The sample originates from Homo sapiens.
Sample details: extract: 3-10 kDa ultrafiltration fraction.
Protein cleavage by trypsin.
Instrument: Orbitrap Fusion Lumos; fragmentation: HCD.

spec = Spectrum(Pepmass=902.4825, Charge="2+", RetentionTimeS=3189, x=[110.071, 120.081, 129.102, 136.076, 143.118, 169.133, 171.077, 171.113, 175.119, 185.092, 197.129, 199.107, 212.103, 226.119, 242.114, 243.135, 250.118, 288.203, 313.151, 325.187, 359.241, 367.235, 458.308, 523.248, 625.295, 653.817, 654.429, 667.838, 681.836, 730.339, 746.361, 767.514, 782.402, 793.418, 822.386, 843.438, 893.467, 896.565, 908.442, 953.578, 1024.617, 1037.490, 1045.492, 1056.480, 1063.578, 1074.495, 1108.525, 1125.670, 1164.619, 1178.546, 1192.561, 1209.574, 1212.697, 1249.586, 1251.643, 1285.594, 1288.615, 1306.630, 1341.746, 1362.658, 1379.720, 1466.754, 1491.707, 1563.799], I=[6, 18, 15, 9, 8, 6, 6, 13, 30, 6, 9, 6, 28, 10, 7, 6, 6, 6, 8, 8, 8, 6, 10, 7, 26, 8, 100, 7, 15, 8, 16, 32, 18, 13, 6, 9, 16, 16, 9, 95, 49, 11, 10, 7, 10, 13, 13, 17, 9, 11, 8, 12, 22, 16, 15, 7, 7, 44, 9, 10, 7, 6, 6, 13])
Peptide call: LEPNAQAQMYRLTLR (confidence 0.25)
Precursor neutral mass: 1802.950 Da
Explained peaks:
175.12  y1
893.47  precursor-H2O++
1063.58  y8-NH3
136.08  Y immonium
1285.59  b11-NH3
288.20  y2
243.14  b2